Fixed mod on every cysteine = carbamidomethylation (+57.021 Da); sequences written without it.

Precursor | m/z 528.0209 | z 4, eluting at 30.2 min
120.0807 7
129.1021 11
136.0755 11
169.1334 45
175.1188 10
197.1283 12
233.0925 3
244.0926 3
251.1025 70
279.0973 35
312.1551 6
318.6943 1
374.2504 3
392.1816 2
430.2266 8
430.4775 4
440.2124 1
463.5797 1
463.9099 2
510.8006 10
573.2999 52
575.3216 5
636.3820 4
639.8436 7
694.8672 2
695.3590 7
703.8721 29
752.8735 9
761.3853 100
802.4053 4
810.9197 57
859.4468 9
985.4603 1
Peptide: DYIPVDQEELRDYVKAR - 99%
Elemental formula: C93H145N25O31 | Mass error: +0.3 ppm | Bond coverage: 11 of 16 | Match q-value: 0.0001 | Organism: Homo sapiens | Neutral mass: 2108.054 Da
Peak labels:
120.0807 7 ?
129.1021 11 ?
136.0755 11 immonium Y
169.1334 45 internal-PV-CO
175.1188 10 y1
197.1283 12 internal-PV
233.0925 3 ?
244.0926 3 internal-DQ
251.1025 70 a2
279.0973 35 b2
312.1551 6 internal-PVD
318.6943 1 y5^2
374.2504 3 y3
392.1816 2 b3
430.2266 8 y14^4
430.4775 4 y14^4 M+1
440.2124 1 internal-PVDQ
463.5797 1 ?
463.9099 2 ?
510.8006 10 y8^2
573.2999 52 y14^3
575.3216 5 y9^2
636.3820 4 y5
639.8436 7 y10^2
694.8672 2 y11-H2O^2
695.3590 7 y11-NH3^2
703.8721 29 y11^2
752.8735 9 y12-NH3^2
761.3853 100 y12^2
802.4053 4 y13-NH3^2
810.9197 57 y13^2
859.4468 9 y14^2
985.4603 1 ?

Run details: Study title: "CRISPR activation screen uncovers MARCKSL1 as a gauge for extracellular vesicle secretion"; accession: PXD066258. The origin of the sample is Homo sapiens. Protease: trypsin. Ion dissociation was performed by HCD.